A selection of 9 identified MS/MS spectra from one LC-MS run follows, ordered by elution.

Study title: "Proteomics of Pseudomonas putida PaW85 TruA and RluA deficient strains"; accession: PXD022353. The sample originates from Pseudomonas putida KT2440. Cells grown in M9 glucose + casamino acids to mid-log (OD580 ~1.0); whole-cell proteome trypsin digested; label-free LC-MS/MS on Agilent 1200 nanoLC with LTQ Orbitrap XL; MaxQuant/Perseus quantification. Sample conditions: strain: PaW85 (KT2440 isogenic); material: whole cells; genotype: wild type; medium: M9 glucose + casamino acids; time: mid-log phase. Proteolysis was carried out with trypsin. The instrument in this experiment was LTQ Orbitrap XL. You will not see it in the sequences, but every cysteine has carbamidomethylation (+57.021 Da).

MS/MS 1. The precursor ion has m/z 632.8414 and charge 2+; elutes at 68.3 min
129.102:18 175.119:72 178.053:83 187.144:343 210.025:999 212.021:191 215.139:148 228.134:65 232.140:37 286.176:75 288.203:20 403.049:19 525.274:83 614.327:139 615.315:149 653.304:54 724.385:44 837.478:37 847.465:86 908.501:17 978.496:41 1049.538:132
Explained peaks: y1 +R 175.12; y2 +G 232.14; y6 724.39; y7 +L 837.48; y8 +A 908.50; b2 +LN 228.13
Putative peptide: LNEALNQHLGR
Estimated probability: 0.90
Close rivals: TIAMGSTEGLKR with an M+1 precursor (0.05)
Modified residues: none
Bonds covered: 6 of 10

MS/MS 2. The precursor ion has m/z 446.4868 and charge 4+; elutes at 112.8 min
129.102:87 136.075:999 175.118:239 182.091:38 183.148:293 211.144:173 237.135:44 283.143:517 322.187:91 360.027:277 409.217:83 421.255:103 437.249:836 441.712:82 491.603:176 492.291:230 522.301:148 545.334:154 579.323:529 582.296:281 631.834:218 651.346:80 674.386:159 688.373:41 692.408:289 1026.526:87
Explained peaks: y1 +R 175.12; y5 545.33; y6 +E 674.39; y9 +NTH 1026.53; y10++ +H 582.30; y11++ +V 631.83; y12++ +L 688.37; y13+++ +P 491.60; a2 283.14; internal PL-CO 183.15; internal PL 211.14; internal VH 237.14; imm(Y) 136.08
Putative peptide: FYPLVHNTHESGILR
Estimated probability: 0.99
Modified residues: none
Bonds covered: 8 of 14

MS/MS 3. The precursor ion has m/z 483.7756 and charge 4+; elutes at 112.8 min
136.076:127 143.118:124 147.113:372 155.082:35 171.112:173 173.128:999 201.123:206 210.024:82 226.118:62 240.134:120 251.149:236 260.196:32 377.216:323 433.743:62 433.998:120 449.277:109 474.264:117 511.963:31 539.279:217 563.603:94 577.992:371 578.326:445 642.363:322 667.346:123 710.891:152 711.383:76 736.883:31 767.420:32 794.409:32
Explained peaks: y1 +K 147.11; y2 +L 260.20; y12++ 642.36; y13++ +H 710.89; y13+++ 474.26; y14+++ +L 511.96; y16+++ +PT 577.99; y16++++ 433.74; b2 +SL 201.12; a2 173.13; internal LG-CO 143.12; internal LG 171.11; internal LH 251.15; y16++++ 13C 434.00; y16+++ 13C 578.33
Putative peptide: SLPTLHAFHRPLGSTGLK
Estimated probability: 0.90
Modified residues: none
Bonds covered: 6 of 17

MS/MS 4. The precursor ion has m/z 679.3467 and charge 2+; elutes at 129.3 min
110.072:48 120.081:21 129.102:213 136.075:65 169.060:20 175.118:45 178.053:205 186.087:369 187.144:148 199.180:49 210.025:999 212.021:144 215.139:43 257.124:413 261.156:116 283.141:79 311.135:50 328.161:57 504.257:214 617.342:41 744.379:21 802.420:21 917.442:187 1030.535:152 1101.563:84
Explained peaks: y2 +NK 261.16; y4 +GW 504.26; y5 +I 617.34; y7 +NA 802.42; y8 +D 917.44; y9 +L 1030.54; y10 +A 1101.56; b2 +AN 186.09; b3 +A 257.12; b4 +A 328.16; y1-H2O 129.10; b2-NH3 169.06; b4-NH3 311.14
Putative peptide: ANAALDNAIGWNK
Estimated probability: 0.99
Modified residues: none
Bonds covered: 8 of 12

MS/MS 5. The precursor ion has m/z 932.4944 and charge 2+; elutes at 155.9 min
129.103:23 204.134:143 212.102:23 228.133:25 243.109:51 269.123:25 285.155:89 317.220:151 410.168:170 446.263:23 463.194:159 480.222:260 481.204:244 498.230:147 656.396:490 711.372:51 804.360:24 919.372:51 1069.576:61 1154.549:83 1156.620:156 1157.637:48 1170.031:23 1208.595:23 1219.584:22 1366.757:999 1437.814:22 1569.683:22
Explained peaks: y2 +GK 204.13; y3 +I 317.22; y4 +E 446.26; y6 +PL 656.40; y10 1069.58; y11 +S 1156.62; y13 +PI 1366.76; y14 +A 1437.81; b6 498.23; b13 1208.60; y1-H2O 129.10; b5-NH3 410.17; b6-H2O 480.22; b6-NH3 481.20; internal PN 212.10; internal GPN 269.12
Putative peptide: GTGPNAPISGDLQPLEIGK
Estimated probability: 0.90
Modified residues: none
Bonds covered: 8 of 18

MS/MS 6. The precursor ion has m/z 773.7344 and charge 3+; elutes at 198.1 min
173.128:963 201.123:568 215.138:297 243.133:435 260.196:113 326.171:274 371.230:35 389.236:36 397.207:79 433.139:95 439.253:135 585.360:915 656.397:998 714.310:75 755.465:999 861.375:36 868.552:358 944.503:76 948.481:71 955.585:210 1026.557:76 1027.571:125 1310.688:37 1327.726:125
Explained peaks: y2 +IK 260.20; y3 +E 389.24; y5 +PV 585.36; y6 +A 656.40; y7 +V 755.47; y8 +L 868.55; y9 +S 955.59; y13 1327.73; b2 +TV 201.12; y3-H2O 371.23; y13-NH3 1310.69; b7-H2O 714.31; b8-H2O 861.38; a2 173.13; internal EI-CO 215.14; internal EI 243.13; internal PVE 326.17; internal APVE 397.21; internal MGED 433.14; internal PVEI 439.25
Putative peptide: TVMGEDVFIGSNNSLVAPVEIK
Estimated probability: 0.90
Modified residues: none
Bonds covered: 9 of 21

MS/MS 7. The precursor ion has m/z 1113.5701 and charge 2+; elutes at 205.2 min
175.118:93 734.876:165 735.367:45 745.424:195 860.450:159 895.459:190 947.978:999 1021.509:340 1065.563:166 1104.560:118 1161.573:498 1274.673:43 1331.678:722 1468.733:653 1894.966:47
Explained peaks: y1 +R 175.12; y7 745.42; y8 +D 860.45; y11 +SVD 1161.57; y12 +I 1274.67; y13 +G 1331.68; y14 +H 1468.73; y14++ 734.88; y18 1894.97; y18++ 947.98; y19++ +F 1021.51; b8 895.46; b10 +GI 1065.56; precursor-H2O++ 1104.56
Putative peptide: ALFPSELHGISVDDAIASVER
Estimated probability: 0.90
Modified residues: none
Bonds covered: 9 of 20

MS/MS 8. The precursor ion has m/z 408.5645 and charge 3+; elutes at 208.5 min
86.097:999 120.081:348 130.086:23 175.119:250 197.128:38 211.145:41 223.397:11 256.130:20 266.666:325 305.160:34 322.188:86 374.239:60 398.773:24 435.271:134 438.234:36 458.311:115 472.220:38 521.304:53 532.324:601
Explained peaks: y1 +R 175.12; y2 +F 322.19; y3 +L 435.27; y4 +P 532.32; y4++ 266.67; y2-NH3 305.16; b3-H2O 256.13; internal PL 211.15; imm(L/I) 86.10; imm(F) 120.08
Putative peptide: TTAFSLAPLFR
Estimated probability: 0.90
Modified residues: none
Bonds covered: 4 of 10

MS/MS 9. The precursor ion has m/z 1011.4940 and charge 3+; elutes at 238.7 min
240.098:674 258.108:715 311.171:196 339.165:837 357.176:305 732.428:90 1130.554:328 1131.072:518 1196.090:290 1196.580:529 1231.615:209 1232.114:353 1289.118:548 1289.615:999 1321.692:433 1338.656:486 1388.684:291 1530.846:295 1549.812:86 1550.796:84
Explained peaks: y6 732.43; y18++ 1130.55; y19++ +M 1196.09; y20++ +A 1231.62; y21++ +D 1289.12; y22++ +V 1338.66; b2 +EQ 258.11; b3 +V 357.18; b2-H2O 240.10; b3-H2O 339.17; y20++ 13C 1232.11; y21++ 13C 1289.62
Putative peptide: EQVVDAMTTNETLWFRDTYPFEVLK
Estimated probability: 0.90
Modified residues: none
Bonds covered: 7 of 24